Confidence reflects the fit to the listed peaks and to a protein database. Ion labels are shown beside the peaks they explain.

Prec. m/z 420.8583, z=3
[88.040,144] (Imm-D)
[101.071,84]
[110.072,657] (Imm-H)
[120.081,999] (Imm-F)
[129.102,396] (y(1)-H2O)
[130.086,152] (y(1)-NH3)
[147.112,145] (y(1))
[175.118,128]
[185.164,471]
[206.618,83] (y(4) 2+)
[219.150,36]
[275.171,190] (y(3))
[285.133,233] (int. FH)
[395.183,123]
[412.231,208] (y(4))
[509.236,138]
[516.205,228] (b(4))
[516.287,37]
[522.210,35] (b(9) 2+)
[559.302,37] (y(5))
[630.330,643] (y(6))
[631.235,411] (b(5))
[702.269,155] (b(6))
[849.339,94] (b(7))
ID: RDEDDAFHGAK
How sure: very high, 99%
Chemical formula: C52H77N17O20
Intensity explained: 83%
Bond coverage: 7 of 10
Taxon: Pseudomonas putida
Precursor neutral mass: 1259.553 Da
Order taken from the database: R1-D4

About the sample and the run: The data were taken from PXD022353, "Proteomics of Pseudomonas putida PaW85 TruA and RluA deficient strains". The sample analysed here came from Pseudomonas putida KT2440. Sample conditions: strain: PaW85 (KT2440 isogenic); material: whole cells; genotype: truA deletion; medium: M9 glucose + casamino acids; time: mid-log phase. Proteins were cut into peptides with trypsin. The peptides were measured on LTQ Orbitrap XL.